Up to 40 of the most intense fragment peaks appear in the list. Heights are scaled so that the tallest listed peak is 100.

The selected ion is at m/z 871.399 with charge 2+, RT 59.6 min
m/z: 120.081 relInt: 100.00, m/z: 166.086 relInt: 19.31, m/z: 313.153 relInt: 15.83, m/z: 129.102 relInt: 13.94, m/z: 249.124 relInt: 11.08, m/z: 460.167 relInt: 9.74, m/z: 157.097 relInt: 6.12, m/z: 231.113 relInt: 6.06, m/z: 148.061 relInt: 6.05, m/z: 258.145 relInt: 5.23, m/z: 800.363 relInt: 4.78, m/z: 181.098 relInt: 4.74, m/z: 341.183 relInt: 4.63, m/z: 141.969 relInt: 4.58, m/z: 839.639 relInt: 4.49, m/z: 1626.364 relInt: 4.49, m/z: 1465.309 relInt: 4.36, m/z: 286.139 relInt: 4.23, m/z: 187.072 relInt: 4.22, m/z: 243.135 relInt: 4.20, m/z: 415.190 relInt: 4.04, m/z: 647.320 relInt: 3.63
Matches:
1. GVTGGEDIANETGVEFF - 0.90
PTMs: none
Formula: C76H112N18O29
Monoisotopic mass: 1740.7843 Da
Intensity explained: 69%
Cleavages seen: 4 of 16
Peptide ends: one end was not made by the enzyme
Order not fixed by the main ion series: G1-V2, G4-E15
Assignments:
m/z: 120.081 relInt: 100.00 label: F immonium, m/z: 166.086 relInt: 19.31 label: y1, m/z: 313.153 relInt: 15.83 label: y2, m/z: 129.102 relInt: 13.94 label: a2, m/z: 249.124 relInt: 11.08 label: unassigned, m/z: 460.167 relInt: 9.74 label: unassigned, m/z: 157.097 relInt: 6.12 label: b2, m/z: 231.113 relInt: 6.06 label: unassigned, m/z: 148.061 relInt: 6.05 label: unassigned, m/z: 258.145 relInt: 5.23 label: b3, m/z: 800.363 relInt: 4.78 label: unassigned, m/z: 181.098 relInt: 4.74 label: unassigned, m/z: 341.183 relInt: 4.63 label: unassigned, m/z: 141.969 relInt: 4.58 label: unassigned, m/z: 839.639 relInt: 4.49 label: unassigned, m/z: 1626.364 relInt: 4.49 label: unassigned, m/z: 1465.309 relInt: 4.36 label: unassigned, m/z: 286.139 relInt: 4.23 label: int(GVE), m/z: 187.072 relInt: 4.22 label: int(GE), m/z: 243.135 relInt: 4.20 label: unassigned, m/z: 415.190 relInt: 4.04 label: unassigned, m/z: 647.320 relInt: 3.63 label: unassigned

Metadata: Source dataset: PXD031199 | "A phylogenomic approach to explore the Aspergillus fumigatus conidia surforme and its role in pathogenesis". Sample conditions: material: conidial surface peptides (trypsin shaving); medium: potato dextrose agar. The protease used was trypsin. Which instrument? Q Exactive HF.